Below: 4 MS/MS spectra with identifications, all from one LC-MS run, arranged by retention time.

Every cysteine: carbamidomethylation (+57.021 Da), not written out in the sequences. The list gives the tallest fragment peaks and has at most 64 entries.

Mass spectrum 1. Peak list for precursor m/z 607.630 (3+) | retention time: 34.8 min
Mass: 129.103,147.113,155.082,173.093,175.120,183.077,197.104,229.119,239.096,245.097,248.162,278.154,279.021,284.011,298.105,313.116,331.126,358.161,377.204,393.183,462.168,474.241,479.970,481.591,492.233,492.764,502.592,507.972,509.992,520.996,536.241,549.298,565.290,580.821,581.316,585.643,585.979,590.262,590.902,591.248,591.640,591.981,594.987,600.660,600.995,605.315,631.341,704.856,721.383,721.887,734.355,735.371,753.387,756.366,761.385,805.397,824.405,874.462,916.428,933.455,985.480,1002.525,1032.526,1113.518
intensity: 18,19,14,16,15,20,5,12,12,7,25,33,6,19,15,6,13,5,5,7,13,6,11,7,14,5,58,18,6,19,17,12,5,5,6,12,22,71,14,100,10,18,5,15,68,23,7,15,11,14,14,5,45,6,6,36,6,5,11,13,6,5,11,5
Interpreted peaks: 147.113 y1 +K, 248.162 y2 +T, 377.204 y3 +E, 492.233 y4 +D, 605.315 y5 +L, 734.355 y6 +E, 805.397 y7 +A, 933.455 y8 +Q, 1032.526 y9 +V, 580.821 y10++ +K, 631.341 y11++ +T, 704.856 y12++ +M(+15.99), 753.387 y13++ +P, 502.592 y13+++, 129.103 y1-H2O, 916.428 y8-NH3, 721.383 y13-CH4SO++, 183.077 b2-H2O, 298.105 b3-H2O, 173.093 a2, 358.161 ELD internal, 474.241 PM(+15.99)TK internal, 721.887 y13-CH4SO++ 13C
Likeliest peptide: EADPM(+15.99)TKVQAELDETK - confident, 99%
Cleavages seen: 13 of 15
Source protein: Synaptobrevin homolog YKT6 (YKT6, O15498)
Taxon: Homo sapiens

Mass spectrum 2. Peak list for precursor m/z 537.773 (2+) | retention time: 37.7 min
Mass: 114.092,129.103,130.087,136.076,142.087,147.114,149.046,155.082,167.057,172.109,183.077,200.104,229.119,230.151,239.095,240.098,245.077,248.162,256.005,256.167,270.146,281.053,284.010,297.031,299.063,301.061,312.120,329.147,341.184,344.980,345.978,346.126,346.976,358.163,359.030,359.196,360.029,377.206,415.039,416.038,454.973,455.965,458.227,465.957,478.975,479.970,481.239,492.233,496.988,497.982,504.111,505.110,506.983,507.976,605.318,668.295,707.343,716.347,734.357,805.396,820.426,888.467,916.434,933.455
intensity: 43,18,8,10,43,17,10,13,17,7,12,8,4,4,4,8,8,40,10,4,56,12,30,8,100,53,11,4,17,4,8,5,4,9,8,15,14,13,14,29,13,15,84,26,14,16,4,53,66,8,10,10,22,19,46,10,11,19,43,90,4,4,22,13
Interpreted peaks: 147.114 y1 +K, 248.162 y2 +T, 377.206 y3 +E, 492.233 y4 +D, 605.318 y5 +L, 734.357 y6 +E, 805.396 y7 +A, 933.455 y8 +Q, 142.087 b1 +(+42.01)-V, 270.146 b2 +Q, 341.184 b3 +A, 129.103 y1-H2O, 130.087 y1-NH3, 230.151 y2-H2O, 359.196 y3-H2O, 716.347 y6-H2O, 916.434 y8-NH3, 458.227 y8-H2O++, 114.092 a1, 172.109 QA-CO internal, 200.104 QA internal, 229.119 LD internal, 245.077 DE internal, 329.147 QAE internal, 346.126 DET internal, 358.163 ELD internal
Likeliest peptide: (+42.01)-VQAELDETK - confident, 99%
Cleavages seen: 8 of 8
Source protein: Synaptobrevin homolog YKT6 (YKT6, O15498)
Taxon: Homo sapiens

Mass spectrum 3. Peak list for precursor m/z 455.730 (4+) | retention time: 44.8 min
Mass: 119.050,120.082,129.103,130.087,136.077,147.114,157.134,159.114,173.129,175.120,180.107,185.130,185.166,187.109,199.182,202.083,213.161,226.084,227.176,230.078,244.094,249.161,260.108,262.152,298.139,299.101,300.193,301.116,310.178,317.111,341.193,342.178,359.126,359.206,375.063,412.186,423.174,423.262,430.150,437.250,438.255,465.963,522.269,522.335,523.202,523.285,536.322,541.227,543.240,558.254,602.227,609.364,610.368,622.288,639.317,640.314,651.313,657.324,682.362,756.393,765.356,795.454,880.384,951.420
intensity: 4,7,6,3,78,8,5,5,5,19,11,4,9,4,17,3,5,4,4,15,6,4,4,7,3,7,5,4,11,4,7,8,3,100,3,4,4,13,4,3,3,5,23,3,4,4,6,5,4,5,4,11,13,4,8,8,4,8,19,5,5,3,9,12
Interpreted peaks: 175.120 y1 +R, 262.152 y2 +S, 359.206 y3 +P, 180.107 y3++, 522.269 y4 +Y, 651.313 y5 +E, 765.356 y6 +N, 880.384 y7 +D, 951.420 y8 +A, 230.078 b2 +ND, 317.111 b3 +S, 558.254 b6 +LAG, 657.324 b7 +V, 756.393 b8 +V, 341.193 y3-H2O, 342.178 y3-NH3, 299.101 b3-H2O, 412.186 b4-H2O, 541.227 b6-NH3, 639.317 b7-H2O, 202.083 a2, 157.134 LA-CO internal, 185.130 LA internal, 185.166 VI-CO internal, 213.161 VI internal, 226.084 NE-H2O internal, 244.094 NE internal, 301.116 ADN internal, 136.077 Imm-Y
Likeliest peptide: NDSLAGVVIADNEYPSR - confident, 99%
Cleavages seen: 13 of 16
Source protein: Synaptobrevin homolog YKT6 (YKT6, O15498)
Taxon: Homo sapiens

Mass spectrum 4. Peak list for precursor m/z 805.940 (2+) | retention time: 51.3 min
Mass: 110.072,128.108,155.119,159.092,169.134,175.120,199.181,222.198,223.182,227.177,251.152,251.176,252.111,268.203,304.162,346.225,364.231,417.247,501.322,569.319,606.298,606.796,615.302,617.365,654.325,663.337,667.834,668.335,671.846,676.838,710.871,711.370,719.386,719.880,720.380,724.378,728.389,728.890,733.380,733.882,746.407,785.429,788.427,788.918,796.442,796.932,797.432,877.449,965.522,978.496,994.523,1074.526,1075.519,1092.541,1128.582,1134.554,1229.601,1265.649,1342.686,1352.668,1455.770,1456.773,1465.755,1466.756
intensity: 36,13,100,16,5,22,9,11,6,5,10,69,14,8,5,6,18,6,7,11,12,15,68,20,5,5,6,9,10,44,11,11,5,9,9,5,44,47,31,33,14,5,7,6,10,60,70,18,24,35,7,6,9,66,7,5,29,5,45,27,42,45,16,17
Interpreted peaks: 175.120 y1 +R, 304.162 y2 +E, 417.247 y3 +L, 617.365 y5 +SL, 746.407 y6 +E, 877.449 y7 +M, 978.496 y8 +T, 1092.541 y9 +N, 1229.601 y10 +H, 615.302 y10++, 1342.686 y11 +L, 671.846 y11++, 1455.770 y12 +I, 728.389 y12++, 1074.526 y9-H2O, 1075.519 y9-NH3, 606.298 y10-H2O++, 606.796 y10-NH3++, 663.337 y11-NH3++, 719.386 y12-H2O++, 719.880 y12-NH3++, 251.176 b2-H2O, 501.322 b4-H2O, 128.108 a1, 796.932 prec-H2O++, 199.181 IL-CO internal, 227.177 IL internal, 251.152 LH internal, 252.111 HN internal, 110.072 Imm-H, 720.380 y12-NH3++ 13C, 728.890 y12++ 13C, 797.432 prec-H2O++ 13C, 1456.773 y12 13C
Likeliest peptide: (+42.01)-IILHNTMESLLER - fairly confident, 90%
Cleavages seen: 11 of 12
Source protein: Synaptobrevin homolog YKT6 (YKT6, O15498)
Taxon: Homo sapiens

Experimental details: Taxon: Homo sapiens. The digesting enzyme was trypsin. Peptides were fragmented with HCD.